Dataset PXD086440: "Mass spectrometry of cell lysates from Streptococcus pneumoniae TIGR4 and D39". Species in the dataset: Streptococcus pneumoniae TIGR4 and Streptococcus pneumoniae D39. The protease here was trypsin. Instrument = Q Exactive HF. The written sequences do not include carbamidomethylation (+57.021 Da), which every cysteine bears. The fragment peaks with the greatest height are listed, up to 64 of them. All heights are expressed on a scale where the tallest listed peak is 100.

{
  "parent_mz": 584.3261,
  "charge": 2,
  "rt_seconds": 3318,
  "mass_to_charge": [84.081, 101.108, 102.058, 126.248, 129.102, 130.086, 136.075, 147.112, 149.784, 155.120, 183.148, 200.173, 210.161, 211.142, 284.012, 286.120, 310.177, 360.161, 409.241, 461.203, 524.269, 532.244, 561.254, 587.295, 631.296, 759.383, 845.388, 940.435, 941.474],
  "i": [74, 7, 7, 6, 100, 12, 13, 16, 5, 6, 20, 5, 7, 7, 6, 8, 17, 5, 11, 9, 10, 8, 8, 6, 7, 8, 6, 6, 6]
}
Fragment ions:
* 147.11 = y1
* 310.18 = y2
* 409.24 = y3
* 524.27 = y4
* 129.10 = y1-H2O
* 130.09 = y1-NH3
* 210.16 = b2-H2O
* 211.14 = b2-NH3
* 101.11 = a1
* 200.17 = a2
* 360.16 = int MID
* 84.08 = Imm-K-NH3
* 136.08 = Imm-Y
Candidates:
#1 KVATMIDVYK, strong
Modifications: none | Elemental formula: C53H90N12O15S | Calculated monoisotopic mass: 1166.6369 Da | Precursor mass error: +0.6 ppm | Intensity explained: 70% | From protein: Endopeptidase O (pepO, A0A0H2ZQ35) | Position in protein: 343-352 | Order not fixed by the main ion series: K1-I6